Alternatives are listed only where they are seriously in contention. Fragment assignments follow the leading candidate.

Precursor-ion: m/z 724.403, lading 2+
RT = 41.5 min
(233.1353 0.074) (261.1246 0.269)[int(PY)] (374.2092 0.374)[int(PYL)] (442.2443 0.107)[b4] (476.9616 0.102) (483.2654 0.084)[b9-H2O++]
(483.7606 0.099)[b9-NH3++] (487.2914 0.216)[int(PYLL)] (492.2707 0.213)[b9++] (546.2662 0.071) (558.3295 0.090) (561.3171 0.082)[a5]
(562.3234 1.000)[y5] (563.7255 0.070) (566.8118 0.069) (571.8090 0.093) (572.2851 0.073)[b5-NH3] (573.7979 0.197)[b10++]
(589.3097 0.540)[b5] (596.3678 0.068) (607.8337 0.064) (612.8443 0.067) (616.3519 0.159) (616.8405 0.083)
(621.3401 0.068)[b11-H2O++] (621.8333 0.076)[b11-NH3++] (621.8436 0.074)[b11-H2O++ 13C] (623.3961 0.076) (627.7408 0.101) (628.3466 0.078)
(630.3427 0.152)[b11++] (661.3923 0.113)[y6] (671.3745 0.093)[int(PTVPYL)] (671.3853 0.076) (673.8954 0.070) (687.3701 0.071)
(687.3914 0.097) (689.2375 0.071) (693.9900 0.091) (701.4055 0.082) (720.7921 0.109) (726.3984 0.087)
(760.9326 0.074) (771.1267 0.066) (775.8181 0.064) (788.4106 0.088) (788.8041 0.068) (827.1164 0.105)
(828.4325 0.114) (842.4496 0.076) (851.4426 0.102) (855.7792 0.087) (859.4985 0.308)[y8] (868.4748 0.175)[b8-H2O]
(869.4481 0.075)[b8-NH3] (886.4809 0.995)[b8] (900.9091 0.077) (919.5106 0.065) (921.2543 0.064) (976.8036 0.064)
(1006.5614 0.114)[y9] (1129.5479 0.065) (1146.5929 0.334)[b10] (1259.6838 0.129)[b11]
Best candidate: ANKQFPTVPYLLG 99%
Mods: none; Formula: C69H106N16O18; Backbone bonds with an ion: 7 of 12; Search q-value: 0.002; Protein: Carboxylesterase 3A (Ces3a, Q63880); Observed mass: 1446.791 Da

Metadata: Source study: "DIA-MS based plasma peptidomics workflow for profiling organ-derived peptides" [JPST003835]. The material is from Mus musculus. Experimental condition: material: liver; extract: endogenous peptide extract. Enzyme: none (no digestion step). Instrument: timsTOF HT.